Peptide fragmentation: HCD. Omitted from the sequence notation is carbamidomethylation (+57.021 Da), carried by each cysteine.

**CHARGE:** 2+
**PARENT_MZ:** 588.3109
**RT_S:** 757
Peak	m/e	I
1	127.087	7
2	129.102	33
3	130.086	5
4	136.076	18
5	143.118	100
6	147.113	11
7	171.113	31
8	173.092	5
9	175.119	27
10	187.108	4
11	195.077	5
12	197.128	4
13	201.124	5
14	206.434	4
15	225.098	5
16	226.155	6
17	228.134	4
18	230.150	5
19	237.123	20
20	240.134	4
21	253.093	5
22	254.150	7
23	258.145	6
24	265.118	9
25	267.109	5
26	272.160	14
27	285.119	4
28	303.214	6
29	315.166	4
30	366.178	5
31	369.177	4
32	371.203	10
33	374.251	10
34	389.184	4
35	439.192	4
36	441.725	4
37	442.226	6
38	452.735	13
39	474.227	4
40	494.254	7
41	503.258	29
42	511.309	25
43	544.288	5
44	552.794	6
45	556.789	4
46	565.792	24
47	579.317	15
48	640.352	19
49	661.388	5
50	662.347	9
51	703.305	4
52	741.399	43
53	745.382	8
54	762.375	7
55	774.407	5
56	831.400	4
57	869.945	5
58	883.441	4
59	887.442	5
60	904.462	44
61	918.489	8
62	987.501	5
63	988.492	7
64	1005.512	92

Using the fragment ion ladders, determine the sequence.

The precursor, m/z 588.3109 with charge state 2+, has neutral mass 1174.607 Da.

Take water plus a proton (19.018) as the start and read the y series from the C-terminus:
y1 175.119: +156.101 = R
y2 303.214: +128.095 = K
y3 374.251: +71.037 = A
y4 511.309: +137.058 = H
y5 640.352: +129.043 = E
y6 741.399: +101.047 = T
y7 904.462: +163.063 = Y
y8 1005.512: +101.050 = T
What is left from the last y ion to MH+: 170.10 = perhaps A + V, or G + L/I (order unknown)

The b ions, taken from the N-terminus, build up from a proton (1.007):
b2 171.113: +170.106 = perhaps A + V, or G + L/I (order unknown)
b3 272.160: +101.047 = T

From these steps alone: (170.106 Da)TYTEHAKR.

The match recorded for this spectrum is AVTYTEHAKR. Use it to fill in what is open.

AV weighs 170.106, for the gap of 170.106.
Peptide mass: 1174.609 Da (calculated).

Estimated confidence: 0.99
Ion assignments:
136.076 → imm Y
143.118 → a2
171.113 → b2
175.119 → y1
201.124 → int VT
237.123 → int TY-CO
254.150 → b3-H2O
265.118 → int TY
267.109 → int EH
272.160 → b3
303.214 → y2
371.203 → y6++
374.251 → y3
439.192 → int TEHA
452.735 → y7++
494.254 → y8-H2O++
503.258 → y8++
511.309 → y4
552.794 → y9++
640.352 → y5
741.399 → y6
887.442 → y7-NH3
904.462 → y7
987.501 → y8-H2O
988.492 → y8-NH3
1005.512 → y8